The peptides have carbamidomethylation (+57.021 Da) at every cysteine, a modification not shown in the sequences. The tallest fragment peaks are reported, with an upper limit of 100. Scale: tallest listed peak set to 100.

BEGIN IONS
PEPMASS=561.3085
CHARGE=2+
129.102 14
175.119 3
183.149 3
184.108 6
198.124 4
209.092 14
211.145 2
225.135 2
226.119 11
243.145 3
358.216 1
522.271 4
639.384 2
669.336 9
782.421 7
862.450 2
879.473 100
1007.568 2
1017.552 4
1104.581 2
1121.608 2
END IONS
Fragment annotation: 175.119 y1 | 183.149 int(PL-CO) | 211.145 int(PL) | 225.135 b2-H2O | 226.119 b2-NH3 | 243.145 b2 | 358.216 int(PLF) | 522.271 y4 | 669.336 y5 | 782.421 y6 | 862.450 y7-NH3 | 879.473 y7 | 1007.568 y8 | 1121.608 prec
Call: NKPLFFAER
Confidence in the match: 99%
Alternatives: none
Calculated monoisotopic mass: 1120.6029 Da
Explained intensity: 77%
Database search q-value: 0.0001
Taxon: Trichoplusia ni

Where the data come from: The study's record names Spodoptera frugiperda and Trichoplusia ni. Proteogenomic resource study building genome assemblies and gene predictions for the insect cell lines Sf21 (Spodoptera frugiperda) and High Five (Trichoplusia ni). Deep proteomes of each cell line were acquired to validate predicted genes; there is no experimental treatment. Experimental condition: strain: High Five; material: cells; extract: tryptic peptides, high pH reversed-phase prefractionated; method: MaxQuant Andromeda peak list, HCD FTMS. Enzymatic digestion was performed using trypsin. Peaks come from MaxQuant's processed lists, in which most multiply charged fragments are given as 1+.